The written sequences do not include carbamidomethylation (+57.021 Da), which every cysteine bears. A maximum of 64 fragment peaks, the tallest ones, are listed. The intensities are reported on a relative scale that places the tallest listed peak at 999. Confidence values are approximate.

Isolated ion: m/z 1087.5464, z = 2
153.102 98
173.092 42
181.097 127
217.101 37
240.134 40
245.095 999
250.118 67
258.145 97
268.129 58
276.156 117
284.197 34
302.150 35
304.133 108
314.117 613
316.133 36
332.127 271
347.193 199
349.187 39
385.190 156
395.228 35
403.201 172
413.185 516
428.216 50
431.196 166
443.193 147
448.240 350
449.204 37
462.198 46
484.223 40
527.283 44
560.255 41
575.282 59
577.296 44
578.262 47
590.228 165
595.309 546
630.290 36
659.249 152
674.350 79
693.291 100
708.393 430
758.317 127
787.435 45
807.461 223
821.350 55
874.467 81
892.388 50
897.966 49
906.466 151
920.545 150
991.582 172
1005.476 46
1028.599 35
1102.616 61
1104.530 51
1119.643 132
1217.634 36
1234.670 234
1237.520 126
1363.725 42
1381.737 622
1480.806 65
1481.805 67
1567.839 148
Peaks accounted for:
y2 276.156
y3 347.193
y4 448.240
y5 595.309
y6 708.393
y7 807.461
y8 920.545
y9 991.582
y10 1119.643
y11 1234.670
y12 1381.737
y13 1480.806
y14 1567.839
y16++ 906.466
y2-H2O 258.145
y5-H2O 577.296
y10-NH3 1102.616
y11-NH3 1217.634
y12-H2O 1363.725
y16-CH4SO++ 874.467
b4-NH3 443.193
b5-NH3 590.228
b6-CH4SO 630.290
b11-NH3 1237.520
int. TA 173.092
int. PM[Oxidation]-CO 217.101
int. PM[Oxidation] 245.095
int. ALV 284.197
int. PM[Oxidation]S-H2O 314.117
int. APM[Oxidation] 316.133
int. PM[Oxidation]S 332.127
int. DQAL 428.216
int. PM[Oxidation]SV 431.196
int. SVFD 449.204
int. FDQA 462.198
int. PM[Oxidation]SVF 578.262
int. PM[Oxidation]SVFD 693.291
y13 isotope 1481.805
Top candidate: QYAPM[Oxidation]SVFDQALVIFTAEK
Assignment confidence: 0.99
Elemental formula: C100H152N22O30S
Monoisotopic mass: 2173.0765 Da
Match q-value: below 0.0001
Precursor neutral mass: 2173.078 Da

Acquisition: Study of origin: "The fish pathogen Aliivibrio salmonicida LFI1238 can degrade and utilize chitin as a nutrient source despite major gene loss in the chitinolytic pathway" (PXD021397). This one is from Aliivibrio salmonicida LFI1238. Recorded for this sample: strain: LFI1238; medium: minimal medium with 1% beta-chitin as sole carbon source; time: mid-exponential phase. Proteolytic enzyme: trypsin. Spectra were recorded on Q Exactive using HCD fragmentation.